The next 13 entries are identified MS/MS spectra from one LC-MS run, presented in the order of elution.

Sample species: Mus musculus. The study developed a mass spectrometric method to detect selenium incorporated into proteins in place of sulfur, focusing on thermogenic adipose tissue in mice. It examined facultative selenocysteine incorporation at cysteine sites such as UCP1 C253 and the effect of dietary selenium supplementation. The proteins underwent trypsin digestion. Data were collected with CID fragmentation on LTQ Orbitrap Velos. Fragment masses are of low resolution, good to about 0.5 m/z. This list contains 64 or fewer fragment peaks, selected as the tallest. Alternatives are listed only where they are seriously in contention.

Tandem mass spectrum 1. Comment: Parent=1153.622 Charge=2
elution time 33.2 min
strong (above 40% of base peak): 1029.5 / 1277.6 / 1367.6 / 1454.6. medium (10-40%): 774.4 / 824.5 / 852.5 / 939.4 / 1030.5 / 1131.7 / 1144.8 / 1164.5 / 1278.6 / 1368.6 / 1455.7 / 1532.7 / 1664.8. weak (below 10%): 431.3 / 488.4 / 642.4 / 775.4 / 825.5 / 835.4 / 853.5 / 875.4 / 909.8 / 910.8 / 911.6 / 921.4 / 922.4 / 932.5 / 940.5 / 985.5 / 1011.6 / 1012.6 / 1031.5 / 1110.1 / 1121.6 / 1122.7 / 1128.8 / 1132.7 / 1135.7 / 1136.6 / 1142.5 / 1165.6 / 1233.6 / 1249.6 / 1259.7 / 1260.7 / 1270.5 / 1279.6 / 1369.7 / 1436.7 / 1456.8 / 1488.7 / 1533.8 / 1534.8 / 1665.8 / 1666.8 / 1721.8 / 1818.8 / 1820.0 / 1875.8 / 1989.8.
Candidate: (+229.16)-SNGPGPISPQLPGTPSSQTVR [very high]
Mods: a TMT 6/10/11-plex tag on the N-terminus
Calculated monoisotopic mass: 2305.2229 Da
Matched intensity: 83%
Taxon: Mus musculus
Marked peaks: 431.3: b2, 642.4: b5, 774.4: y7, 775.4: y7 13C, 824.5: a7, 835.4: b7-NH3, 852.5: b7, 853.5: b7 13C, 875.4: y8, 911.6: a8, 921.4: b8-H2O, 922.4: b8-NH3, 932.5: y9, 939.4: b8, 940.5: b8 13C, 1011.6: y10-H2O, 1029.5: y10, 1030.5: y10 13C, 1142.5: y11, 1144.8: precursor-H2O(2+), 1164.5: b10, 1165.6: b10 13C, 1249.6: a11, 1259.7: b11-H2O, 1260.7: b11-NH3, 1270.5: y12, 1277.6: b11, 1278.6: b11 13C, 1367.6: y13, 1368.6: y13 13C, 1436.7: y14-H2O, 1454.6: y14, 1455.7: y14 13C, 1532.7: b14, 1533.8: b14 13C, 1664.8: y16, 1665.8: y16 13C, 1721.8: y17, 1818.8: y18, 1820.0: y18 13C, 1875.8: y19, 1989.8: y20

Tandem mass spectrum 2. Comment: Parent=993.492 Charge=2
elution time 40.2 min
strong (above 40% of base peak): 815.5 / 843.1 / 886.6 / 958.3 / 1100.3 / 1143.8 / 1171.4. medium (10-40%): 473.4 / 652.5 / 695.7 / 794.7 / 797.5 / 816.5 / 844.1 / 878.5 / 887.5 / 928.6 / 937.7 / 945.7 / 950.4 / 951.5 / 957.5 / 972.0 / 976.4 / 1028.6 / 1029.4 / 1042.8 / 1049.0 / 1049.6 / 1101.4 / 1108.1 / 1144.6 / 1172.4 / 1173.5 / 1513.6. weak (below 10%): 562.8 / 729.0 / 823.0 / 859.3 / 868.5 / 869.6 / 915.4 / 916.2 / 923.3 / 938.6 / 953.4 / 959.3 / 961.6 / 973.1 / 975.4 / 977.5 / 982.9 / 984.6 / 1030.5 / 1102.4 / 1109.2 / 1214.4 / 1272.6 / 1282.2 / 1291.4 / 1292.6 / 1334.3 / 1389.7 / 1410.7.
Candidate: (+42.01)-MEDSAPDAVAAAPSGTPK(+229.16) [high]
Mods: acetylation on the N-terminus and a TMT 6/10/11-plex tag on K18
Calculated monoisotopic mass: 1984.9615 Da
Matched intensity: 46%
Taxon: Mus musculus
Marked peaks: 473.4: y2, 797.5: y6-H2O, 815.5: y6, 816.5: y6 13C, 859.3: b8, 868.5: y7-H2O, 886.6: y7, 887.5: y7 13C, 957.5: y8, 958.3: b9, 959.3: b9 13C, 984.6: precursor-H2O(2+), 1028.6: y9, 1029.4: b10, 1030.5: b10 13C, 1100.3: b11, 1101.4: b11 13C, 1171.4: b12, 1172.4: b12 13C, 1410.7: y13, 1513.6: b16

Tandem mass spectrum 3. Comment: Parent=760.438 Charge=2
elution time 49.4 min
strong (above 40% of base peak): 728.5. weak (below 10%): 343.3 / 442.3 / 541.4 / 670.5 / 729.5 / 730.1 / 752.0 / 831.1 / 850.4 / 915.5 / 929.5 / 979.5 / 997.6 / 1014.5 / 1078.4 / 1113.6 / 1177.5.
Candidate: (+229.16)-LVVEC(+125.05)VM(+15.99)K(+229.16) [high]
Mods: a TMT 6/10/11-plex tag on the N-terminus, N-ethylmaleimide on C5, oxidation on M7 and a TMT 6/10/11-plex tag on K8
Calculated monoisotopic mass: 1518.8556 Da
Matched intensity: 10%
Taxon: Mus musculus
Marked peaks: 343.3: b1, 442.3: b2, 541.4: b3, 670.5: b4, 997.6: b6, 1078.4: y6, 1177.5: y7

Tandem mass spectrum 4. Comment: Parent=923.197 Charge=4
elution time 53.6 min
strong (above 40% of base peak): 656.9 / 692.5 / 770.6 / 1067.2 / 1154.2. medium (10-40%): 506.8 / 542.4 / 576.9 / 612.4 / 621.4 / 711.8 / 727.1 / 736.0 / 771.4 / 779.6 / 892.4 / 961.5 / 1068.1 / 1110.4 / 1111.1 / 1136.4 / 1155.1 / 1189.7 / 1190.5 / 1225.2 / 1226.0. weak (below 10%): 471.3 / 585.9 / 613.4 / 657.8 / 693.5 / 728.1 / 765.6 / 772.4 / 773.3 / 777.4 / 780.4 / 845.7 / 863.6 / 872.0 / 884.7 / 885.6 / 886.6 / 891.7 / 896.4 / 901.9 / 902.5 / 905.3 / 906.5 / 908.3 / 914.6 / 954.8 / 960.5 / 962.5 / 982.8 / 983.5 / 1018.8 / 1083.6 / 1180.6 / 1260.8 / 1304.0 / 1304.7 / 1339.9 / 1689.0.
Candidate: (+229.16)-RPAASSAAAASAAASSPAGGGGEAQELLEHC(+125.05)GVC(+125.05)R [high]
Mods: a TMT 6/10/11-plex tag on the N-terminus, N-ethylmaleimide on C31 and N-ethylmaleimide on C34
Calculated monoisotopic mass: 3688.7525 Da
Matched intensity: 60%
Taxon: Mus musculus
Marked peaks: 471.3: b8(2+), 506.8: b9(2+), 542.4: b10(2+), 585.9: b11(2+), 621.4: b12(2+), 656.9: b13(2+), 692.5: b14(2+), 711.8: y19(3+), 727.1: b15-H2O(2+), 736.0: b15(2+), 779.6: b16(2+), 863.6: b18(2+), 892.4: b19(2+), 906.5: y6-H2O, 1018.8: y18(2+), 1067.2: y19(2+), 1083.6: b10, 1110.4: y20(2+), 1154.2: y21(2+), 1180.6: y22-H2O(2+), 1189.7: y22(2+), 1225.2: y23(2+), 1260.8: y24(2+), 1304.0: y25(2+), 1339.9: y26(2+)

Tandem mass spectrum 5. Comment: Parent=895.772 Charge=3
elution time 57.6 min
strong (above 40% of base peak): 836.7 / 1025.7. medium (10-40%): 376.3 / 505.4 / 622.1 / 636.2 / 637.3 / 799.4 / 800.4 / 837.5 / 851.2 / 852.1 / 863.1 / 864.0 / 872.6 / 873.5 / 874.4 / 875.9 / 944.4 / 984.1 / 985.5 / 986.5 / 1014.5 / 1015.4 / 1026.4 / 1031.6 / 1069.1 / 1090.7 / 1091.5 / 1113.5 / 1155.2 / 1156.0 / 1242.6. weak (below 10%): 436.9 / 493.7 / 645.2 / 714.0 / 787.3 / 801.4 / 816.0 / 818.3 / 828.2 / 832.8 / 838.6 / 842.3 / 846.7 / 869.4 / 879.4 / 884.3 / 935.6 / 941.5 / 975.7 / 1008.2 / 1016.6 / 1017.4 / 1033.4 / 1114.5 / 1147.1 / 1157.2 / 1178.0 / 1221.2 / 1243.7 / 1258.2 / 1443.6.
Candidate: (+229.16)-QEASNLLQESNC(+125.05)SQYMEK(+229.16) [very high]
Mods: a TMT 6/10/11-plex tag on the N-terminus, N-ethylmaleimide on C12 and a TMT 6/10/11-plex tag on K18
Calculated monoisotopic mass: 2684.2828 Da
Matched intensity: 48%
Taxon: Mus musculus
Marked peaks: 376.3: y1, 436.9: b6(2+), 505.4: y2, 622.1: b9(2+) or y7(2+), 636.2: y3, 637.3: y3 13C, 645.2: b4, 787.3: y10(2+), 799.4: y4, 836.7: b12(2+), 851.2: y11(2+), 872.6: b6, 944.4: b14(2+), 985.5: b7, 1014.5: y6, 1025.7: b15(2+), 1113.5: b8, 1114.5: b8 13C, 1156.0: b17(2+), 1242.6: y7 or b9

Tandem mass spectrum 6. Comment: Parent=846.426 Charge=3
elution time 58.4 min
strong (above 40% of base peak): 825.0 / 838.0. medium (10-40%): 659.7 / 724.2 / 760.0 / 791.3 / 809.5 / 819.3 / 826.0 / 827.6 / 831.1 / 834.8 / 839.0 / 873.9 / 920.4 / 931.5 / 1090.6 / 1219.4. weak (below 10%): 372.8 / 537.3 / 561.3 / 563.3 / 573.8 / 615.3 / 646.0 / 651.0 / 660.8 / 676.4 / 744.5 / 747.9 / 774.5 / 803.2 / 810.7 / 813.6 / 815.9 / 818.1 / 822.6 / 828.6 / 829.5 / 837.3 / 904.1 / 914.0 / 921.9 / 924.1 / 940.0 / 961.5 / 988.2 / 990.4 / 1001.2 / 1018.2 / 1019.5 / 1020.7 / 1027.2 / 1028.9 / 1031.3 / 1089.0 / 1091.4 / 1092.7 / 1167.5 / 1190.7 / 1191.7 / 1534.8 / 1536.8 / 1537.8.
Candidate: (+229.16)-NREDTSTLTAEAVEDLSDSVR [very high]
Mods: a TMT 6/10/11-plex tag on the N-terminus
Calculated monoisotopic mass: 2536.2456 Da
Matched intensity: 41%
Marked peaks: 372.8: b4(2+), 563.3: y5, 573.8: b8(2+), 646.0: y12(2+), 651.0: b10-H2O(2+), 659.7: b10(2+), 676.4: y6, 724.2: b11(2+), 760.0: b12(2+), 791.3: y7, 809.5: b13(2+), 838.0: y16-H2O(2+), 873.9: b14(2+), 920.4: y8, 931.5: b15(2+), 988.2: b16(2+), 1019.5: y9, 1020.7: y9 13C, 1090.6: y10, 1091.4: y10 13C

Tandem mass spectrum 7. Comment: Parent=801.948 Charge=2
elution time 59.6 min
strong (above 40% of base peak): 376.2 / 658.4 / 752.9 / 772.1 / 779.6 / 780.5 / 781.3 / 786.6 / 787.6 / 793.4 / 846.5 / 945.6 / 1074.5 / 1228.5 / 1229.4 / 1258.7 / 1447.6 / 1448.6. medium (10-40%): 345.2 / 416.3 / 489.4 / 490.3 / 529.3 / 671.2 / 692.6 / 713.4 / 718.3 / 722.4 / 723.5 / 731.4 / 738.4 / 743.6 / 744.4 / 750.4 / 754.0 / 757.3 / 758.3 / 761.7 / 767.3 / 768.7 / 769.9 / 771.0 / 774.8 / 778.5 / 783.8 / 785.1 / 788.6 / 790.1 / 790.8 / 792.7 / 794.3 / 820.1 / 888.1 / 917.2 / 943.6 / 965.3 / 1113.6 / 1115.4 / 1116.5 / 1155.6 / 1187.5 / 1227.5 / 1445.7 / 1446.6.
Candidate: (+229.16)-DAIEVC(+125.05)LEK(+229.16) [very high]
Mods: a TMT 6/10/11-plex tag on the N-terminus, N-ethylmaleimide on C6 and a TMT 6/10/11-plex tag on K9
Calculated monoisotopic mass: 1601.8740 Da
Matched intensity: 24%
Marked peaks: 345.2: b1, 376.2: y1, 416.3: b2, 529.3: b3, 658.4: b4, 757.3: b5, 792.7: precursor-H2O(2+), 846.5: y4, 945.6: y5, 1074.5: y6, 1227.5: b8, 1258.7: y8

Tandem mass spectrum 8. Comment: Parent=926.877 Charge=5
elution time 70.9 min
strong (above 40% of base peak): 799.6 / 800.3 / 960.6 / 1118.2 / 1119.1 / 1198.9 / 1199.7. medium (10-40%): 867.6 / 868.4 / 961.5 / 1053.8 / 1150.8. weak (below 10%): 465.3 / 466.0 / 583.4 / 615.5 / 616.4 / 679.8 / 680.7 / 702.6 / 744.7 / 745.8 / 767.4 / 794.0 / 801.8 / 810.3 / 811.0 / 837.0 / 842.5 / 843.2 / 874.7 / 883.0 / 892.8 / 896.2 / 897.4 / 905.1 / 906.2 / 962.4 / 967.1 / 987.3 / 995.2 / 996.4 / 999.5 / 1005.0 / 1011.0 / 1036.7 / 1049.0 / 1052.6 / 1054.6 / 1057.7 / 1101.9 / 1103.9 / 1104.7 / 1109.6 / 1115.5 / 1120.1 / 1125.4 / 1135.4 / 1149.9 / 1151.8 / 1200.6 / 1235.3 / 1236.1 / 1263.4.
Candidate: (+229.16)-K(+229.16)PEDWDEEMDGEWEPPVIQNPEYK(+229.16)GEWK(+229.16)PR [high]
Mods: a TMT 6/10/11-plex tag on the N-terminus, a TMT 6/10/11-plex tag on K1, a TMT 6/10/11-plex tag on K24 and a TMT 6/10/11-plex tag on K28
Calculated monoisotopic mass: 4629.3298 Da
Matched intensity: 41%
Taxon: Mus musculus
Marked peaks: 799.6: y16(3+), 867.6: b10(2+), 874.7: y10(2+), 960.6: b12(2+), 1053.8: b13(2+), 1118.2: b14(2+), 1198.9: y16(2+), 1263.4: y17(2+)

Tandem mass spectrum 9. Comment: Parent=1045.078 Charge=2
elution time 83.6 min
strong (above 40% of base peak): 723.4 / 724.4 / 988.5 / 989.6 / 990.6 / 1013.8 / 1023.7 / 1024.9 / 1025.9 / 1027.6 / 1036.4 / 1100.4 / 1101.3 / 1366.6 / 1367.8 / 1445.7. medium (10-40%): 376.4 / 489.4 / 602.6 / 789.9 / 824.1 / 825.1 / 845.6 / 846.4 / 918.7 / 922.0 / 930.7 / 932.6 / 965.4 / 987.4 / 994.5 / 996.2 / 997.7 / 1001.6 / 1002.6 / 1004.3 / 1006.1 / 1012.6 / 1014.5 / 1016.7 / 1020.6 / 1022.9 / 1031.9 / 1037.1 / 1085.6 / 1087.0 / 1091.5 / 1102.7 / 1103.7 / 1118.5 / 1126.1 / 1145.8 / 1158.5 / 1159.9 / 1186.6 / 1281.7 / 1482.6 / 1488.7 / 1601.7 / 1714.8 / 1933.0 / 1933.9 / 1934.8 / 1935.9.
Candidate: (+229.16)-GGTYDTYIGSGWLIK(+229.16) [very high]
Mods: a TMT 6/10/11-plex tag on the N-terminus and a TMT 6/10/11-plex tag on K15
Calculated monoisotopic mass: 2088.1297 Da
Matched intensity: 26%
Taxon: Mus musculus
Marked peaks: 376.4: y1, 489.4: y2, 602.6: y3, 723.4: b5, 724.4: b5 13C, 845.6: y5, 846.4: y5 13C, 932.6: y6, 987.4: b7, 989.6: y7, 1036.4: precursor-H2O(2+), 1085.6: y8-NH3, 1100.4: b8, 1102.7: y8, 1366.6: y10

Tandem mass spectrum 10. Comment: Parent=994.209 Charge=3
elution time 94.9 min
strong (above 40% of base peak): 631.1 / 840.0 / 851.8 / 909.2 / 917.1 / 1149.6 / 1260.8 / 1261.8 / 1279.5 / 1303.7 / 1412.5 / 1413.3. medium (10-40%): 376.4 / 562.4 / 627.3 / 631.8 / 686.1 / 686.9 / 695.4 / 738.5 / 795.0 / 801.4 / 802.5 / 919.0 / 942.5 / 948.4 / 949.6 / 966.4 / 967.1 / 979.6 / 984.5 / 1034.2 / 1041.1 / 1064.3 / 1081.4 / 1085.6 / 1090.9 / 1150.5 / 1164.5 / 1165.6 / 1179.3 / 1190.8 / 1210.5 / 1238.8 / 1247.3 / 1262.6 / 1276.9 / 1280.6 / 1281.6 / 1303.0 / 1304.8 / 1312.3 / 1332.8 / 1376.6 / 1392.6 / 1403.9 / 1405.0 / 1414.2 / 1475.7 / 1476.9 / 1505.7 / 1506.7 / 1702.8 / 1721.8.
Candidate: (+229.16)-SYFSSFTDDIISQPMLK(+229.16)GEK(+229.16) [very high]
Mods: a TMT 6/10/11-plex tag on the N-terminus, a TMT 6/10/11-plex tag on K17 and a TMT 6/10/11-plex tag on K20
Calculated monoisotopic mass: 2979.5872 Da
Matched intensity: 48%
Marked peaks: 376.4: y1, 562.4: y3, 627.3: b3, 631.1: y7(2+), 738.5: y9(2+), 795.0: y10(2+), 801.4: b5, 802.5: b5 13C, 851.8: y11(2+) or b13-H2O(2+), 909.2: y12(2+), 948.4: b6, 1090.9: y15(2+), 1164.5: b8, 1165.6: b8 13C, 1210.5: b17(2+), 1238.8: b18(2+), 1260.8: y7, 1261.8: y7 13C, 1279.5: b9, 1280.6: b9 13C, 1303.0: b19(2+), 1332.8: y19(2+), 1392.6: b10, 1475.7: y9, 1505.7: b11, 1506.7: b11 13C, 1702.8: b13-H2O

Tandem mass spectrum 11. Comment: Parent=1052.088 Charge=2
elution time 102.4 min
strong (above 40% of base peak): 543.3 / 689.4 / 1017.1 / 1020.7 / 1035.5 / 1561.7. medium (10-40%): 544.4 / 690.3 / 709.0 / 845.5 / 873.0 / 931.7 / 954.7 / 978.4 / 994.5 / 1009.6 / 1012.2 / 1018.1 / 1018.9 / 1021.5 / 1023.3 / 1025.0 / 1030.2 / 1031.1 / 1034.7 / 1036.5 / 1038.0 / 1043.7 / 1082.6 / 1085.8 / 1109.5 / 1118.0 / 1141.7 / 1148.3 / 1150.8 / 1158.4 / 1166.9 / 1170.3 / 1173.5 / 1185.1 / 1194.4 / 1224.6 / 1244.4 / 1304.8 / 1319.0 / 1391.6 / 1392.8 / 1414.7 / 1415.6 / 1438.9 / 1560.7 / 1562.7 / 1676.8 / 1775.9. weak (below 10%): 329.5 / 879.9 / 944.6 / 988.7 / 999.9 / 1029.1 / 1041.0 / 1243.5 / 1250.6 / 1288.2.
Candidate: (+229.16)-VVDGIFAVC(+125.05)GVPESK(+229.16) [very high]
Mods: a TMT 6/10/11-plex tag on the N-terminus, N-ethylmaleimide on C9 and a TMT 6/10/11-plex tag on K15
Calculated monoisotopic mass: 2102.1488 Da
Matched intensity: 19%
Taxon: Mus musculus
Marked peaks: 543.3: b3, 544.4: b3 13C, 689.4: y4, 690.3: y4 13C, 845.5: y6, 1414.7: b11, 1560.7: y12

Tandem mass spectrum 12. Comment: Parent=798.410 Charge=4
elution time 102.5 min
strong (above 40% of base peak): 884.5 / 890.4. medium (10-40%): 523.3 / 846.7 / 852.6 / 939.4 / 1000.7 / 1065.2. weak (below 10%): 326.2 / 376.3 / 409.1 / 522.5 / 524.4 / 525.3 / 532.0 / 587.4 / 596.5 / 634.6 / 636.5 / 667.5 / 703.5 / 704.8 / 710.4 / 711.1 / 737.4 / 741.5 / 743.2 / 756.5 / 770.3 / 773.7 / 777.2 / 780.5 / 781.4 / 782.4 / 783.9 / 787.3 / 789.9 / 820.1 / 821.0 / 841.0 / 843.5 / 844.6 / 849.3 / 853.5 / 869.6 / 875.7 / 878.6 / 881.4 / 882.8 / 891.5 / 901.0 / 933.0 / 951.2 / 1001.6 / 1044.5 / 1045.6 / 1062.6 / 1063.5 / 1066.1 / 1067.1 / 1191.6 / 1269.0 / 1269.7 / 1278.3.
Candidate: (+229.16)-VPLAHPEDMDSSDNYVEPLDTIFK(+229.16) [very high]
Mods: a TMT 6/10/11-plex tag on the N-terminus and a TMT 6/10/11-plex tag on K24
Calculated monoisotopic mass: 3189.5946 Da
Matched intensity: 33%
Taxon: Mus musculus
Marked peaks: 376.3: y1, 523.3: y2, 524.4: y2 13C, 532.0: y7(2+), 636.5: y3, 737.4: y4, 852.6: y5, 853.5: y5 13C, 869.6: b14(2+), 951.2: b15(2+), 1000.7: b16(2+), 1062.6: y7, 1063.5: y7 13C, 1065.2: b17(2+)

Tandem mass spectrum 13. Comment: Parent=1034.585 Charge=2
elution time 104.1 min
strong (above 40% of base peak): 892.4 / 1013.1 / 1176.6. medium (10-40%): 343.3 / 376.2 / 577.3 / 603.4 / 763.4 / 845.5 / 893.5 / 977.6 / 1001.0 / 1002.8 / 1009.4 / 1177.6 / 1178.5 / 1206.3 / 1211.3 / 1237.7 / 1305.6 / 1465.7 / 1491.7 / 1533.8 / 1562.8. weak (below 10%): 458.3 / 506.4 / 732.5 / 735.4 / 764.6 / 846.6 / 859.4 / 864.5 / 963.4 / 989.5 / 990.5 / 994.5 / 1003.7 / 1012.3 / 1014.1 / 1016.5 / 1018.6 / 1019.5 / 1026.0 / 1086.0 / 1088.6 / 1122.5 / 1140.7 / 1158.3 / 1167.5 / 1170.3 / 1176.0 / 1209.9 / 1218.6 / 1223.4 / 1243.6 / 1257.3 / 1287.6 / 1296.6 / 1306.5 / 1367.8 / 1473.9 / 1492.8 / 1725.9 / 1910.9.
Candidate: (+229.16)-LYAWEPSFLEQVK(+229.16) [very high]
Mods: a TMT 6/10/11-plex tag on the N-terminus and a TMT 6/10/11-plex tag on K13
Calculated monoisotopic mass: 2067.1447 Da
Matched intensity: 56%
Taxon: Mus musculus
Marked peaks: 343.3: b1, 376.2: y1, 458.3: y2-NH3, 506.4: b2, 577.3: b3, 603.4: y3, 732.5: y4, 735.4: a4, 763.4: b4, 764.6: b4 13C, 845.5: y5, 846.6: y5 13C, 864.5: a5, 892.4: b5, 893.5: b5 13C, 989.5: b6, 1176.6: y8, 1177.6: y8 13C, 1287.6: y9-H2O, 1305.6: y9, 1306.5: y9 13C, 1465.7: b10, 1473.9: y10-H2O, 1491.7: y10, 1492.8: y10 13C, 1562.8: y11, 1725.9: y12